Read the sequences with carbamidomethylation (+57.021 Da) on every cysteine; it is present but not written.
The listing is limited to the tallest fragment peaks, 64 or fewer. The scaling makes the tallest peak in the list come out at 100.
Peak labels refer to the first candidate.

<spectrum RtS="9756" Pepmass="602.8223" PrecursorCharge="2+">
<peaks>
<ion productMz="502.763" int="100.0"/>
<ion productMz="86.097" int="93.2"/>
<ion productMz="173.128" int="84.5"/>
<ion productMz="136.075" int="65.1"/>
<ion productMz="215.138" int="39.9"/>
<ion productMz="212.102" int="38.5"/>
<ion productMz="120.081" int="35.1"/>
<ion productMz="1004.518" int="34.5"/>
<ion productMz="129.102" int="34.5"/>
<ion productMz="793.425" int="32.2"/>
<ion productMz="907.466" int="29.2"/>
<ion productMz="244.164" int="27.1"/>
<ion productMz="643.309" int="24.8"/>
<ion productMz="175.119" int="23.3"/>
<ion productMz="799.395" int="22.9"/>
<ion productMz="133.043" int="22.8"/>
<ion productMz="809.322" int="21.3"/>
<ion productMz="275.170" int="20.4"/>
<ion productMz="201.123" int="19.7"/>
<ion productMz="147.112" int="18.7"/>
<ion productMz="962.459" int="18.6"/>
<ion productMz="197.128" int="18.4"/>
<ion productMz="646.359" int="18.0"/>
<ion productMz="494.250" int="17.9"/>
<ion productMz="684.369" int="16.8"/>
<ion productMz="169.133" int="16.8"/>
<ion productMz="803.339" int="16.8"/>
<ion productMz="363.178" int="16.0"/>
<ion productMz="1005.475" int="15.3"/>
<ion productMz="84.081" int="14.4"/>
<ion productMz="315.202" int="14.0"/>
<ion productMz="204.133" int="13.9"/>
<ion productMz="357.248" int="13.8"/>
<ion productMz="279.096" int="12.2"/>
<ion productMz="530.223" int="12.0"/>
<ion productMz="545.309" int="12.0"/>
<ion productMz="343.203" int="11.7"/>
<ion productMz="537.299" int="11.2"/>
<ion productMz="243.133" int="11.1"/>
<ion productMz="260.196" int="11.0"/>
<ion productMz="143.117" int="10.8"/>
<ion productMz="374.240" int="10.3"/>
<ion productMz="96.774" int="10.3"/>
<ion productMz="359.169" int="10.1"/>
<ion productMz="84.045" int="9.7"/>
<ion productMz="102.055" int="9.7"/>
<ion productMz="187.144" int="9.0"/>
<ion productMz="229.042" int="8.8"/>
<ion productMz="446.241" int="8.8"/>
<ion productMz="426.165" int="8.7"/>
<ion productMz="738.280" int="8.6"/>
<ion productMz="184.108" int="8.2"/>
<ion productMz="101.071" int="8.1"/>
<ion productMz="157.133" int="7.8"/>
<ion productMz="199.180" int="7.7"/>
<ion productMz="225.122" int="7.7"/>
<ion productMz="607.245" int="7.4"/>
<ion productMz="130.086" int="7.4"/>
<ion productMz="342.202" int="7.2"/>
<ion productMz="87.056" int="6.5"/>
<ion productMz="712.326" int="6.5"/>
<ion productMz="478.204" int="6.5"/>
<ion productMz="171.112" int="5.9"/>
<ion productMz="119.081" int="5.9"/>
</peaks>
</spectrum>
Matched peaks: 502.763 y9(2+); 86.097 imm(L/I); 173.128 a2; 212.102 PN internal; 120.081 imm(F); 1004.518 y9; 129.102 y1-H2O; 793.425 y7; 907.466 y8; 244.164 y2; 643.309 b6-NH3; 201.123 b2; 147.112 y1; 646.359 y6; 494.250 y9-NH3(2+); 84.081 imm(K-NH3); 315.202 y3; 545.309 y5; 359.169 PNF internal; 446.241 y4; 184.108 PN-CO internal; 130.086 y1-NH3; 87.056 imm(N)
Hits:
  SIPNFTVMAPK - very high
Modified residues: none | Chemical formula: C55H89N13O15S | Precursor mass error: -1.8 ppm | Share of listed intensity explained: 54% | Backbone bonds with an ion: 9 of 10 | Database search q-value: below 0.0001 | Precursor neutral mass: 1203.630 Da

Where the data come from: Peptides were produced with trypsin as the protease. Instrument: Q Exactive (fragmentation by HCD).